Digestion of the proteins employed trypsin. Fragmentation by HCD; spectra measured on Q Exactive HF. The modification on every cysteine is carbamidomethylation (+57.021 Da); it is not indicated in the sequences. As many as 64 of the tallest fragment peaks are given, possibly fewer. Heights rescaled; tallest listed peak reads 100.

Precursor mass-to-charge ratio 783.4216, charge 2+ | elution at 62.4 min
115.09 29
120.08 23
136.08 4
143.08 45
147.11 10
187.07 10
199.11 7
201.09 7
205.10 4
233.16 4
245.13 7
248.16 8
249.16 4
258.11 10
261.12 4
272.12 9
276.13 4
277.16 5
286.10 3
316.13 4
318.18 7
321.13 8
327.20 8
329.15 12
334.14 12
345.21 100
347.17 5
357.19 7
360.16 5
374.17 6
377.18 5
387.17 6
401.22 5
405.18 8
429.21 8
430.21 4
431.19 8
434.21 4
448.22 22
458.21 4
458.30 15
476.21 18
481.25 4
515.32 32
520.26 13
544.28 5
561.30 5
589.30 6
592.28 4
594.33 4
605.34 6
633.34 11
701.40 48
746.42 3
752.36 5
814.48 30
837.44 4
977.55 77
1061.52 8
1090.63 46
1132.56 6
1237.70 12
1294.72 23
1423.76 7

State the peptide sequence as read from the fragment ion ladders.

Precursor at m/z 783.4216 and 2+, hence neutral mass 1564.829 Da.

Starting from water plus a proton (19.018), the y series reads from the C-terminus:
y1 147.11: +128.09 = K
y2 248.16: +101.05 = T
y3 345.21: +97.05 = P
y4 458.30: +113.09 = L/I
y5 515.32: +57.02 = G
y6 701.40: +186.08 = W
y7 814.48: +113.08 = L/I
y8 977.55: +163.07 = Y
y9 1090.63: +113.08 = L/I
y10 1237.70: +147.07 = F
y11 1294.72: +57.02 = G
y12 1423.76: +129.04 = E
Spacing between the final y ion and MH+: 142.08 = maybe A + A

b ladder from the N-terminus, baseline proton = 1.007:
b2 143.08: +142.07 = maybe A + A
b3 272.12: +129.04 = E
b4 329.15: +57.03 = G
b5 476.21: +147.06 = F
b6 589.30: +113.09 = L/I
b7 752.36: +163.06 = Y

What the steps support is <142.07>EGFLYLWGLPTK; they leave the rest open. Mass does not tell L from I, so L stands for either.

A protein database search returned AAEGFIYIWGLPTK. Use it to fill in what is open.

Gap 142.07 -> AA (142.074)
Calculated mass 1564.829 Da; observed 1564.829 Da.

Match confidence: near certain, 99%
Explained peaks:
a2: 115.09
imm. F: 120.08
imm. Y: 136.08
b2: 143.08
y1: 147.11
int EG: 187.07
int PT: 199.11
int AE: 201.09
int GF: 205.10
y2: 248.16
int IY-CO: 249.16
int AEG: 258.11
b3: 272.12
int IY: 277.16
int EGF-H2O: 316.13
int GFI: 318.18
y3-H2O: 327.20
b4: 329.15
int EGF: 334.14
y3: 345.21
int IWG: 357.19
int AEGF: 405.18
a5: 448.22
b5-H2O: 458.21
y4: 458.30
b5: 476.21
int GFIY: 481.25
y5: 515.32
int YIWG: 520.26
a6: 561.30
b6: 589.30
y6: 701.40
b7: 752.36
y7: 814.48
y8: 977.55
y9: 1090.63
y10: 1237.70
y11: 1294.72
y12: 1423.76